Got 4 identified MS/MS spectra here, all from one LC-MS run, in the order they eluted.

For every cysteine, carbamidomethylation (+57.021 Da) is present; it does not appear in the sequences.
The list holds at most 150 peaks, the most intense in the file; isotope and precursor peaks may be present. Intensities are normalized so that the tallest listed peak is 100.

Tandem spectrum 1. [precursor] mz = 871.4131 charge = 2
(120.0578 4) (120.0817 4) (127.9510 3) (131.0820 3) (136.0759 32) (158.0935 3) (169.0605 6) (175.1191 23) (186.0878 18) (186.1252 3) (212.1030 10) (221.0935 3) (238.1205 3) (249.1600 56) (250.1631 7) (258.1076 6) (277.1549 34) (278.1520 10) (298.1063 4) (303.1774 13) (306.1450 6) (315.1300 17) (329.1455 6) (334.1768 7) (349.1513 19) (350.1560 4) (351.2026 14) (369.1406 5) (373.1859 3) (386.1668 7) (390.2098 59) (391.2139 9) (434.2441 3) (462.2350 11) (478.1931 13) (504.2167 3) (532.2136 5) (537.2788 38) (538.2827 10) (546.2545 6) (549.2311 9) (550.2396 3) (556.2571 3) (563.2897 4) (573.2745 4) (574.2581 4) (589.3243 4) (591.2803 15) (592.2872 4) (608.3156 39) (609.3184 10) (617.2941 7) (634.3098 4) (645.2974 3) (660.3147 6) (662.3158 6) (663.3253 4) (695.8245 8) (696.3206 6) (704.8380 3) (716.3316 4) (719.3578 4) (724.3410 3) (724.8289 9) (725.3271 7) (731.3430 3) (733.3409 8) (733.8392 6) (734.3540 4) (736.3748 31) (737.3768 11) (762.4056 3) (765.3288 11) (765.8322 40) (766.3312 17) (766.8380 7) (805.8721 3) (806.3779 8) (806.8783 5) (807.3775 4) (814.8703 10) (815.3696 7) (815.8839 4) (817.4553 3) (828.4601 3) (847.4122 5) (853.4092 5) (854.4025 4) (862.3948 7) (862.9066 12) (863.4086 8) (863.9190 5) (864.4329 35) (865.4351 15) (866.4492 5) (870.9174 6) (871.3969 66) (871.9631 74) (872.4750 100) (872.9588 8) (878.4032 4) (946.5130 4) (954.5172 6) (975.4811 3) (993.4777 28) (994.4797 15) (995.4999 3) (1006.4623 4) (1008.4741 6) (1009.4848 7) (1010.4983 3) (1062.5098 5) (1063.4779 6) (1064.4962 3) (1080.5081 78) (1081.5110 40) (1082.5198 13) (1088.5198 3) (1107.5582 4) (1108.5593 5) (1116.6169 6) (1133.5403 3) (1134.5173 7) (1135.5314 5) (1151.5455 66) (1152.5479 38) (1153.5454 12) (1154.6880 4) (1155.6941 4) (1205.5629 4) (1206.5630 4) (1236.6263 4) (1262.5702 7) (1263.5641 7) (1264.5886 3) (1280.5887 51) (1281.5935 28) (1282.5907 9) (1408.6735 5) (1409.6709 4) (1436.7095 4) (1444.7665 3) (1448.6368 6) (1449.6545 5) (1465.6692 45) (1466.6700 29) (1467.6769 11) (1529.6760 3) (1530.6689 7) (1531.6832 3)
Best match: IYGQEASEQQAFSQR
Assignment confidence: 0.99
Alternatives: nothing close
Monoisotopic mass: 1740.8067 Da | Precursor neutral mass: 1740.812 Da | Residues the ladder does not order: none
Annotation: 120.0817 -> imm(F) | 136.0759 -> imm(Y) | 158.0935 -> y1-17 | 175.1191 -> y1 | 186.0878 -> internal-GQ | 221.0935 -> internal-YG | 249.1600 -> a2 | 250.1631 -> a2 13C | 258.1076 -> internal-QE | 277.1549 -> b2 | 303.1774 -> y2 | 306.1450 -> internal-AFS | 315.1300 -> internal-GQE | 329.1455 -> internal-QEA | 334.1768 -> b3 | 349.1513 -> internal-YGQ | 350.1560 -> internal-YGQ 13C | 373.1859 -> y3-17 | 386.1668 -> internal-EQQ | 390.2098 -> y3 | 391.2139 -> y3 13C | 434.2441 -> a4 | 462.2350 -> b4 | 478.1931 -> internal-YGQE | 537.2788 -> y4 | 538.2827 -> y4 13C | 591.2803 -> b5 | 592.2872 -> b5 13C | 608.3156 -> y5 | 609.3184 -> y5 13C | 662.3158 -> b6 | 663.3253 -> b6 13C | 695.8245 -> y12-18^2+ | 696.3206 -> y12-18^2+ 13C | 724.8289 -> y13-17^2+ | 725.3271 -> y13-17^2+ 13C | 731.3430 -> b7-18 | 733.3409 -> y13^2+ | 733.8392 -> y13^2+ 13C | 736.3748 -> y6 | 737.3768 -> y6 13C | 805.8721 -> y14-18^2+ | 814.8703 -> y14^2+ | 815.3696 -> y14^2+ 13C | 847.4122 -> y7-17 | 862.9066 -> p-17^2+ | 863.4086 -> p-17^2+ 13C | 864.4329 -> y7 | 865.4351 -> y7 13C | 993.4777 -> y8 | 994.4797 -> y8 13C | 1063.4779 -> y9-17 | 1080.5081 -> y9 | 1081.5110 -> y9 13C | 1082.5198 -> y9 13C2 | 1133.5403 -> y10-18 | 1134.5173 -> b10 | 1151.5455 -> y10 | 1152.5479 -> y10 13C | 1153.5454 -> y10 13C2 | 1262.5702 -> y11-18 | 1263.5641 -> y11-18 13C | 1280.5887 -> y11 | 1281.5935 -> y11 13C | 1282.5907 -> y11 13C2 | 1448.6368 -> y13-17 | 1465.6692 -> y13 | 1466.6700 -> y13 13C | 1467.6769 -> y13 13C2

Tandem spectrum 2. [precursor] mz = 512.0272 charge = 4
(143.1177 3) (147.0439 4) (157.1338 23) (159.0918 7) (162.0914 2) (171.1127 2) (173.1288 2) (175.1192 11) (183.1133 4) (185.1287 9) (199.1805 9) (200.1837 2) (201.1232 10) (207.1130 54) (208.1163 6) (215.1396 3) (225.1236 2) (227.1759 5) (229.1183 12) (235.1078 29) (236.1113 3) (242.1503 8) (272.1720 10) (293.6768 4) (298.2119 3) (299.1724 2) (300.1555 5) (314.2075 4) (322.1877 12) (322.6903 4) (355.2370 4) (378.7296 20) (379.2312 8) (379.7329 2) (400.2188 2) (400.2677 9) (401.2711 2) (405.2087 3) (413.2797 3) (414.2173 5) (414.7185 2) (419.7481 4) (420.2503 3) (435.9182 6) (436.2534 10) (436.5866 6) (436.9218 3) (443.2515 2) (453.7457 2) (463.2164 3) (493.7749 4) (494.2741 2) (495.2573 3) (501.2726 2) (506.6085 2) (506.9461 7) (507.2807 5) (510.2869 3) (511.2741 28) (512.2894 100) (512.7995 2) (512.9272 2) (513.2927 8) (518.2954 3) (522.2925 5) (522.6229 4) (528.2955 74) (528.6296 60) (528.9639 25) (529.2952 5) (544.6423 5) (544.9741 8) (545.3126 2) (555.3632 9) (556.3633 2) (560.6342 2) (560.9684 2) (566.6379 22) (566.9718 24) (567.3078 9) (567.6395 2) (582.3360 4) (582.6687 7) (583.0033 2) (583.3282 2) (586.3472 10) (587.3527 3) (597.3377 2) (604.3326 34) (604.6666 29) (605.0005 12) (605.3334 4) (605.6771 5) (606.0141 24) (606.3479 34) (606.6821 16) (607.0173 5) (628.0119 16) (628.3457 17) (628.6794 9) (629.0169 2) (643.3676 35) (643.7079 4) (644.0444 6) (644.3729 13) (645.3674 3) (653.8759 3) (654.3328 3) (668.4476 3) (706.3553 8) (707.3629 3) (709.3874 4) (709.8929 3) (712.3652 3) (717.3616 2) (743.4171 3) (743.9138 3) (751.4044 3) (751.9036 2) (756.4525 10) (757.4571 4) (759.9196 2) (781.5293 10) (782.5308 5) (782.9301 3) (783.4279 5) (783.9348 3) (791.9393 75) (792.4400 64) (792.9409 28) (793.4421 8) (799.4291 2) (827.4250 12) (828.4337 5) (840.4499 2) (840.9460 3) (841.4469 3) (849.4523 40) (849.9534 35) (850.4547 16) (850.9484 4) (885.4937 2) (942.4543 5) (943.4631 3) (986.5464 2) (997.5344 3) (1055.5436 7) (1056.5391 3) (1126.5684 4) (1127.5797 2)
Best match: YAIDPTRIETELGWKPR
Assignment confidence: 0.99
Alternatives: nothing close
Monoisotopic mass: 2044.0742 Da | Precursor neutral mass: 2044.080 Da | Residues the ladder does not order: T6-E9
Annotation: 143.1177 -> internal-LG-28 | 157.1338 -> internal-AI-28 | 159.0918 -> imm(W) | 171.1127 -> internal-LG | 175.1192 -> y1 | 185.1287 -> internal-AI | 201.1232 -> internal-ID-28 | 207.1130 -> a2 | 208.1163 -> a2 13C | 229.1183 -> internal-ID | 235.1078 -> b2 | 236.1113 -> b2 13C | 272.1720 -> y2 | 293.6768 -> y4^2+ | 300.1555 -> internal-AID | 322.1877 -> y5^2+ | 322.6903 -> y5^2+ 13C | 378.7296 -> y6^2+ | 379.2312 -> y6^2+ 13C | 379.7329 -> y6^2+ 13C2 | 400.2677 -> y3 | 401.2711 -> y3 13C | 443.2515 -> y7^2+ | 463.2164 -> b4 | 493.7749 -> y8^2+ | 494.2741 -> y8^2+ 13C | 528.2955 -> y13^3+ | 528.6296 -> y13^3+ 13C | 528.9639 -> y13^3+ 13C2 | 529.2952 -> y13^3+ 13C3 | 566.6379 -> y14^3+ | 566.9718 -> y14^3+ 13C | 567.3078 -> y14^3+ 13C2 | 567.6395 -> y14^3+ 13C3 | 586.3472 -> y4 | 587.3527 -> y4 13C | 597.3377 -> internal-PTRIE | 604.3326 -> y15^3+ | 604.6666 -> y15^3+ 13C | 605.0005 -> y15^3+ 13C2 | 605.3334 -> y15^3+ 13C3 | 628.0119 -> y16^3+ | 628.3457 -> y16^3+ 13C | 628.6794 -> y16^3+ 13C2 | 629.0169 -> y16^3+ 13C3 | 643.3676 -> y5 | 644.3729 -> y5 13C | 743.4171 -> y12^2+ | 743.9138 -> y12^2+ 13C | 756.4525 -> y6 | 757.4571 -> y6 13C | 782.9301 -> y13-18^2+ | 783.4279 -> y13-17^2+ | 783.9348 -> y13-17^2+ 13C | 791.9393 -> y13^2+ | 792.4400 -> y13^2+ 13C | 792.9409 -> y13^2+ 13C2 | 793.4421 -> y13^2+ 13C3 | 840.4499 -> y14-18^2+ | 840.9460 -> y14-18^2+ 13C | 841.4469 -> y14-18^2+ 13C2 | 849.4523 -> y14^2+ | 849.9534 -> y14^2+ 13C | 850.4547 -> y14^2+ 13C2 | 885.4937 -> y7 | 986.5464 -> y8

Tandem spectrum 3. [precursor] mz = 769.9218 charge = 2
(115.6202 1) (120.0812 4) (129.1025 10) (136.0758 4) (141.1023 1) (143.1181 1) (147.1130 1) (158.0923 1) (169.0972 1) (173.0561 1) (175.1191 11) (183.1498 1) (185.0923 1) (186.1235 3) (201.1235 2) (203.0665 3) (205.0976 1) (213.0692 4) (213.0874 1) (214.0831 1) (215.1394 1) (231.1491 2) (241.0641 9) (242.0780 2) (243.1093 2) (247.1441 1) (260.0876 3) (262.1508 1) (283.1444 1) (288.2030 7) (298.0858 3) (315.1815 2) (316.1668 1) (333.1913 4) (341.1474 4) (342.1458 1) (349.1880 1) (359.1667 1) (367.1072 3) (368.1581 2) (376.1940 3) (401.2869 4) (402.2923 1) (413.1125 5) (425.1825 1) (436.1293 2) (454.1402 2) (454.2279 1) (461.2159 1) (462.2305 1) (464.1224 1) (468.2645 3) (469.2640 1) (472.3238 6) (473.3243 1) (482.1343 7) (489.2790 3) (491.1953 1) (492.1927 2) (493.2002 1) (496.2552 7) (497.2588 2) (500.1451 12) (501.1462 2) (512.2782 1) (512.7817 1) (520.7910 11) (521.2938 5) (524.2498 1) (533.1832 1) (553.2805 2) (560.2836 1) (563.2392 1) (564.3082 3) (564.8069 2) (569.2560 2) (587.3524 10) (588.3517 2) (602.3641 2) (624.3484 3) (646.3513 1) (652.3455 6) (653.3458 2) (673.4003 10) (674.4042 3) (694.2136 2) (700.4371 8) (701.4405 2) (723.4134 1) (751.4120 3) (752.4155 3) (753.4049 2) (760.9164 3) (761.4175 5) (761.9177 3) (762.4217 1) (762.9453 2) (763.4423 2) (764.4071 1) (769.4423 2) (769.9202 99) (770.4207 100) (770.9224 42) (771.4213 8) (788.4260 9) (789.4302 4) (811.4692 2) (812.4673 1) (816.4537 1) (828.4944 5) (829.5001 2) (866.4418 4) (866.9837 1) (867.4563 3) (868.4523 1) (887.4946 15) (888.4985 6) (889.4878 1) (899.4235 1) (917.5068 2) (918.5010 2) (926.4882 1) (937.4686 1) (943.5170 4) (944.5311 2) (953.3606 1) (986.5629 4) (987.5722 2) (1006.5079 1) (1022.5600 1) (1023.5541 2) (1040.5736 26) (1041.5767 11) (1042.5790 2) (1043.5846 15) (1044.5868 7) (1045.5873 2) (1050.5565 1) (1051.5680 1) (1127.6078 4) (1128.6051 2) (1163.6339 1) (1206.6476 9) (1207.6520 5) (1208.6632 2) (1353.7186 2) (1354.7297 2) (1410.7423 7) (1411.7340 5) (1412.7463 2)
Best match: KGFYGVVDALINSR
Assignment confidence: 0.99
Alternatives: nothing close
Monoisotopic mass: 1537.8253 Da | Precursor neutral mass: 1537.829 Da | Residues the ladder does not order: none
Annotation: 120.0812 -> imm(F) | 136.0758 -> imm(Y) | 158.0923 -> y1-17 | 169.0972 -> b2-17 | 175.1191 -> y1 | 186.1235 -> b2 | 205.0976 -> internal-GF | 262.1508 -> y2 | 315.1815 -> b3-18 | 316.1668 -> b3-17 | 333.1913 -> b3 | 359.1667 -> y3-17 | 368.1581 -> internal-GFY | 376.1940 -> y3 | 425.1825 -> internal-GFYG | 489.2790 -> y4 | 496.2552 -> b4 | 497.2588 -> b4 13C | 553.2805 -> b5 | 602.3641 -> y5 | 624.3484 -> a6 | 652.3455 -> b6 | 653.3458 -> b6 13C | 673.4003 -> y6 | 674.4042 -> y6 13C | 751.4120 -> b7 | 760.9164 -> p-18^2+ | 769.9202 -> p^2+ | 770.4207 -> p^2+ 13C | 770.9224 -> p^2+ 13C2 | 771.4213 -> p^2+ 13C3 | 788.4260 -> y7 | 789.4302 -> y7 13C | 866.4418 -> b8 | 887.4946 -> y8 | 888.4985 -> y8 13C | 986.5629 -> y9 | 987.5722 -> y9 13C | 1022.5600 -> a10 | 1043.5846 -> y10 | 1044.5868 -> y10 13C | 1045.5873 -> y10 13C2 | 1050.5565 -> b10 | 1051.5680 -> b10 13C | 1206.6476 -> y11 | 1207.6520 -> y11 13C | 1208.6632 -> y11 13C2 | 1353.7186 -> y12 | 1354.7297 -> y12 13C | 1410.7423 -> y13 | 1411.7340 -> y13 13C | 1412.7463 -> y13 13C2

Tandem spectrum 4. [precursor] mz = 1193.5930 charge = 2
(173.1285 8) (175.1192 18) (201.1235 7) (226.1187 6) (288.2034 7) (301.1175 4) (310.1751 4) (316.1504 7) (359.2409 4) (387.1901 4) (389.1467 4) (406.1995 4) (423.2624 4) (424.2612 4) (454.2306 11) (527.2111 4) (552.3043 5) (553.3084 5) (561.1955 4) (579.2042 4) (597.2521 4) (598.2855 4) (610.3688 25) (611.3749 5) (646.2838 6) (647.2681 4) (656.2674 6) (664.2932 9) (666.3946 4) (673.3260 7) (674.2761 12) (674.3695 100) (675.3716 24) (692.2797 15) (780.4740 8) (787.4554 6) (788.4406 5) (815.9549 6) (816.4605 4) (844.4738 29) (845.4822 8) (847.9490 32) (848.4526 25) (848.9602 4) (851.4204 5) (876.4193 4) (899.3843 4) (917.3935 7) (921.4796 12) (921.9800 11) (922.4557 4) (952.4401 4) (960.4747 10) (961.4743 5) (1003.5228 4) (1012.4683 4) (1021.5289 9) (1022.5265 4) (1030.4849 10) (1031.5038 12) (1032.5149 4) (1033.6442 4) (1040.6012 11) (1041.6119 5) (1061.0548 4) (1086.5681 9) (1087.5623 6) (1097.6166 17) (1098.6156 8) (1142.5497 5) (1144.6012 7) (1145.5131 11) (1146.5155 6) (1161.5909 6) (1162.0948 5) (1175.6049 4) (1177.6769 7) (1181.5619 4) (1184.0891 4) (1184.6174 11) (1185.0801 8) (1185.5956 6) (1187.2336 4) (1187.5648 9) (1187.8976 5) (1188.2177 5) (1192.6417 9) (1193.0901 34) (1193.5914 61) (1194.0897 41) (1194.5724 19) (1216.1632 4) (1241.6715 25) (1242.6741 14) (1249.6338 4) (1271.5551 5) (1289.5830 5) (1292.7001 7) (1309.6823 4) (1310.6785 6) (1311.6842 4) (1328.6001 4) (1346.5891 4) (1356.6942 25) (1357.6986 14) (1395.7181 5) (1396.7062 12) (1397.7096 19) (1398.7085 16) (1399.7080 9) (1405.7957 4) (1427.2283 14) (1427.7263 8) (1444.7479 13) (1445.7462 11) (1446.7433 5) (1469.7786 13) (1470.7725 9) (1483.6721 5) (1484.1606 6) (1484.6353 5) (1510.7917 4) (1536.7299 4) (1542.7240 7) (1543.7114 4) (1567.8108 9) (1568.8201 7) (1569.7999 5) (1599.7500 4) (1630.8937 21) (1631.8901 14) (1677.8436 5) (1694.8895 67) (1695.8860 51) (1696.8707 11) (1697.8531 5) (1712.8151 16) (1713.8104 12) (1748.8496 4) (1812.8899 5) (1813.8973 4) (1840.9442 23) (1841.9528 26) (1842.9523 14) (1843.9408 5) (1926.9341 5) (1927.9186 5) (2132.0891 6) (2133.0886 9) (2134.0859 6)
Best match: LGDDGSFPQLDGSGPVGIPM(+15.99)AALR
Assignment confidence: 0.99
Alternatives: nothing close
Monoisotopic mass: 2385.1635 Da | Precursor neutral mass: 2385.171 Da | Residues the ladder does not order: L1-S6, P8-Q9, G12-S13, P15-V16, P19-A21
Annotation: 175.1192 -> y1 | 226.1187 -> internal-PQ | 288.2034 -> y2 | 359.2409 -> y3 | 454.2306 -> internal-PQLD | 527.2111 -> b6-18 | 598.2855 -> internal-PQLDGS | 610.3688 -> y6-64 | 611.3749 -> y6-64 13C | 674.2761 -> b7-18 | 674.3695 -> y6 | 675.3716 -> y6 13C | 780.4740 -> y8-64 | 787.4554 -> y7 | 815.9549 -> y17-64^2+ | 816.4605 -> y17-64^2+ 13C | 844.4738 -> y8 | 845.4822 -> y8 13C | 847.9490 -> y17^2+ | 848.4526 -> y17^2+ 13C | 848.9602 -> y17^2+ 13C2 | 899.3843 -> b9-18 | 917.3935 -> b9 | 921.4796 -> y18^2+ | 921.9800 -> y18^2+ 13C | 1012.4683 -> b10-18 | 1030.4849 -> b10 | 1040.6012 -> y10 | 1041.6119 -> y10 13C | 1097.6166 -> y11 | 1098.6156 -> y11 13C | 1145.5131 -> b11 | 1146.5155 -> b11 13C | 1161.5909 -> p-64^2+ | 1162.0948 -> p-64^2+ 13C | 1177.6769 -> y13-64 | 1185.0801 -> p-17^2+ | 1193.5914 -> p^2+ | 1194.0897 -> p^2+ 13C | 1241.6715 -> y13 | 1242.6741 -> y13 13C | 1271.5551 -> b13-18 | 1292.7001 -> y14-64 | 1346.5891 -> b14 | 1356.6942 -> y14 | 1357.6986 -> y14 13C | 1469.7786 -> y15 | 1470.7725 -> y15 13C | 1542.7240 -> b16 | 1630.8937 -> y17-64 | 1631.8901 -> y17-64 13C | 1694.8895 -> y17 | 1695.8860 -> y17 13C | 1712.8151 -> b18 | 1713.8104 -> b18 13C

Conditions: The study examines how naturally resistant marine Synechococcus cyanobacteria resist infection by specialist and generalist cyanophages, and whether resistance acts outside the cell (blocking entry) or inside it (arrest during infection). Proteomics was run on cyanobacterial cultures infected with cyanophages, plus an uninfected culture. The sample: organism: Synechococcus; treatment: cyanophage infection. Enzyme used for proteolysis: trypsin. These are HCD spectra acquired on Q Exactive.